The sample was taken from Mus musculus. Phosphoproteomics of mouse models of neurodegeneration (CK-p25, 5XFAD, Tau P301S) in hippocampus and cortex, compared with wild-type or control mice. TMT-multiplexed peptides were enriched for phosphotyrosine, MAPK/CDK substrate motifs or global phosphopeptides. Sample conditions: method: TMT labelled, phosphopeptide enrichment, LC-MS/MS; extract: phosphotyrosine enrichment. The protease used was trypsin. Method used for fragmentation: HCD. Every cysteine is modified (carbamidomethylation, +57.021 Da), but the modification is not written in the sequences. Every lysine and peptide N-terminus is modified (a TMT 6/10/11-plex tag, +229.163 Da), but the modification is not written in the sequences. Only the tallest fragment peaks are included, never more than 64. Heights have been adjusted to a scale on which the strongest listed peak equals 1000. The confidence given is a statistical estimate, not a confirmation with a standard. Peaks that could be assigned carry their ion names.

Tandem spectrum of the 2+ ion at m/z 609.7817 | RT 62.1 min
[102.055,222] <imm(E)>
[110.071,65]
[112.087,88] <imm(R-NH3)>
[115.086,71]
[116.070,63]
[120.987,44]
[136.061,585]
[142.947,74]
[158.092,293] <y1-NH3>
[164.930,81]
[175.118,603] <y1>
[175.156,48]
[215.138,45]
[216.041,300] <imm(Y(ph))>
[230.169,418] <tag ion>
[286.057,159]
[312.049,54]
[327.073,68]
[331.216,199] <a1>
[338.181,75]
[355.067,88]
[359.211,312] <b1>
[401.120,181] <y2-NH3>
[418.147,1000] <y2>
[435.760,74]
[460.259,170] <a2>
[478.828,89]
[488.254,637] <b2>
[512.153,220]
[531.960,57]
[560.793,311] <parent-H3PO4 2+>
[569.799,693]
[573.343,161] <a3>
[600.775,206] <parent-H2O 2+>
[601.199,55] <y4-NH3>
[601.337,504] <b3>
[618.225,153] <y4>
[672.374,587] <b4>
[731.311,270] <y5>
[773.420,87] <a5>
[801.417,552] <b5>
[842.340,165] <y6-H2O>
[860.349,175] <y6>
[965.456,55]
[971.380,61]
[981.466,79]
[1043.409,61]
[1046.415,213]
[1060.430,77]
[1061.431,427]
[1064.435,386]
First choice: EEIAEY(+79.97)R (near certain, 99%)
PTMs: phosphorylation on Y6
Monoisotopic mass: 1217.5532 Da
Precursor error: -3.6 ppm
Share of listed intensity explained: 66%
Backbone bonds with an ion: 6 of 6
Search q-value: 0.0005
Neutral mass: 1217.549 Da